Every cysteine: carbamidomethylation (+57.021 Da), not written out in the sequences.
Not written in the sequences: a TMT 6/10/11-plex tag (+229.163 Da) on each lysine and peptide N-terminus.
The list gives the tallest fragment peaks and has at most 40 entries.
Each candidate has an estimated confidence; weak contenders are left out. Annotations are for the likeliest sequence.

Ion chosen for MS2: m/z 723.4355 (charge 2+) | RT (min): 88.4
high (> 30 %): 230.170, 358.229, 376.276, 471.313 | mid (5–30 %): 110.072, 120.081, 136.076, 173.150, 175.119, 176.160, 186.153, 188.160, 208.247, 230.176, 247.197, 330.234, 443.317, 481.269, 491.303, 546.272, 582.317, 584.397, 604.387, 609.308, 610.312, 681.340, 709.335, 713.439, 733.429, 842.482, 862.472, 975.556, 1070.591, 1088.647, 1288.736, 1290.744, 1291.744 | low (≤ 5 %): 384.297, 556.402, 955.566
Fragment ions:
376.276 → y1 +K
491.303 → y2 +D
604.387 → y3 +L
733.429 → y4 +E
862.472 → y5 +E
975.556 → y6 +L
1088.647 → y7 +L
358.229 → b1 +Q
471.313 → b2 +L
584.397 → b3 +L
713.439 → b4 +E
842.482 → b5 +E
955.566 → b6 +L
1070.591 → b7 +D
330.234 → a1
443.317 → a2
556.402 → a3
230.170 → whole tag
Best hit: QLLEELDK
Assignment confidence: 99%
Modified residues: only the fixed ones
Molecular formula: C59[13C]8H114N12[15N]2O20
Mass error: +1.5 ppm
Explained intensity: 69%
Backbone bonds with an ion: 7 of 7
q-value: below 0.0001
Taxon: Homo sapiens
Neutral mass: 1444.856 Da

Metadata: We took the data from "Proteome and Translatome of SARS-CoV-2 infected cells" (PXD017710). The material is from Homo sapiens. Sample details: run type: fraction series; material: cells; fraction: 3. Digestion protease: trypsin. MS2 spectra: HCD, acquired on Q Exactive HF.